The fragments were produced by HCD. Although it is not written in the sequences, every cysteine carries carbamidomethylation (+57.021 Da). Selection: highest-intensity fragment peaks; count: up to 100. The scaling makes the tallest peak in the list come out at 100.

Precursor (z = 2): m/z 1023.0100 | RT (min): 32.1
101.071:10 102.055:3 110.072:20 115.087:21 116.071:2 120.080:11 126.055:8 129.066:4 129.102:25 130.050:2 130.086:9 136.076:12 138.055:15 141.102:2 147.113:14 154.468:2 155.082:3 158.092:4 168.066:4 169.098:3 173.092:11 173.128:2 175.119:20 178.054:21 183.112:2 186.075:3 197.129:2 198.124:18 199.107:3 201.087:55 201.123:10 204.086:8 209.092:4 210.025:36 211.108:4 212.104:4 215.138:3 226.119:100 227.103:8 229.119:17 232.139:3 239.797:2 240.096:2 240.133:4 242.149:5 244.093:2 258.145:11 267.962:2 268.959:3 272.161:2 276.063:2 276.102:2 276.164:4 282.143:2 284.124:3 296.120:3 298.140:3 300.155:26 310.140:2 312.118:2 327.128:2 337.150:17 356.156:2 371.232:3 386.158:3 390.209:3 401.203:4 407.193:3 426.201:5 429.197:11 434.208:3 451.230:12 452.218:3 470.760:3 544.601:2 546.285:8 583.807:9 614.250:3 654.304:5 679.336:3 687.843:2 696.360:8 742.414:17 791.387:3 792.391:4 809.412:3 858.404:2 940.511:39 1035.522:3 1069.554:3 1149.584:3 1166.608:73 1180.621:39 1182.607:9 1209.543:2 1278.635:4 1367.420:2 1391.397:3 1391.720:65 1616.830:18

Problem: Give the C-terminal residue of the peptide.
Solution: Leucine or isoleucine (L/I).

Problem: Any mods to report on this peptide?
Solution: None to report.

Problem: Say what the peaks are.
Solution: y4 at 546.285, y6 at 742.414, y8 at 940.511, y9 at 1069.554, y10 at 1166.608, y10²⁺ at 583.807, y12 at 1391.720, y12²⁺ at 696.360, y14 at 1616.830, b2 at 201.087, b3 at 300.155, b4 at 429.197, b6 at 654.304, y10-NH3 at 1149.584, y12-NH3²⁺ at 687.843, b3-H2O at 282.143, a2 at 173.092, a3 at 272.161, a4 at 401.203, int PQPQ at 451.230, Imm-Q at 101.071, Imm-E at 102.055

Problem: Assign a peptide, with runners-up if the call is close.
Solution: AEVEPQPQPEPTPVREEI (0.99)

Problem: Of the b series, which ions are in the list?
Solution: b2, b3, b4 and b6.

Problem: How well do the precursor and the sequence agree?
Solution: From the calculated m/z, 1023.0129, an error of -2.9 ppm follows.

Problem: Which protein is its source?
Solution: Glyceraldehyde-3-phosphate dehydrogenase, testis-specific (GAPDHS, O14556), residues 34 to 51.

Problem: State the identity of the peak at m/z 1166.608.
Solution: The peak at m/z 1166.608 is y10: the last 10 residues (PEPTPVREEI), charge 1+.